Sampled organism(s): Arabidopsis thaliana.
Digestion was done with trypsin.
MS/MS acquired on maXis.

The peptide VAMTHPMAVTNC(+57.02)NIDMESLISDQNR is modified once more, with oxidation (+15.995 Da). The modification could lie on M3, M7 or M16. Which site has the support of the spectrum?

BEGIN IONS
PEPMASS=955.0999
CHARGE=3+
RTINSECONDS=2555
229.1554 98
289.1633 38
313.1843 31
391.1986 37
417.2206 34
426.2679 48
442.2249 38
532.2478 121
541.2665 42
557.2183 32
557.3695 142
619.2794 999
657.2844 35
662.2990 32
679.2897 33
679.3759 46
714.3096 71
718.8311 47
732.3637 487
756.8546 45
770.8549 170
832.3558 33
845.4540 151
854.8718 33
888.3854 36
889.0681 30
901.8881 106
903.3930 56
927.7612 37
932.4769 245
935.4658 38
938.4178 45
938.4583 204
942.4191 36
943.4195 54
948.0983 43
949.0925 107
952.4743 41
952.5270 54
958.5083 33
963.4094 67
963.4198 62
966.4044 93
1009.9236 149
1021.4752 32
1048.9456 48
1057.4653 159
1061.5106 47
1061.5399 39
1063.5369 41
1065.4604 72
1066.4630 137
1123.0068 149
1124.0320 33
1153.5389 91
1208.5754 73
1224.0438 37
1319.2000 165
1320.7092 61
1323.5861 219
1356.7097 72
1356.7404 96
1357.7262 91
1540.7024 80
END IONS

ion(s): b14 2+ at 770.8549, b9 at 938.4583 and y11 at 1323.5861 | fits: M16 | does not fit: M7. For b14 2+ at 770.8549, b9 at 938.4583 and y11 at 1323.5861, M16 gives a match and placement on M3 gives none. The modification resides on M16; written in full, VAMTHPMAVTNC(+57.02)NIDM(+15.99)ESLISDQNR.

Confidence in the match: 99%
What each peak is:
289.16: y2
417.22: y3
532.25: y4
619.28: y5
732.36: y6
845.45: y7
932.48: y8
1061.51: y9
1208.58: y10
1323.59: y11
662.30: y11 2+
718.83: y12 2+
963.42: y16 2+
938.46: b9
1153.54: b11
657.28: b12 2+
714.31: b13 2+
1540.70: b14
770.85: b14 2+
901.89: b16 2+
966.40: b17 2+
1009.92: b18 2+
1066.46: b19 2+
1123.01: b20 2+
1224.04: b22 2+
1057.47: b19-H2O 2+
949.09: p-H2O 3+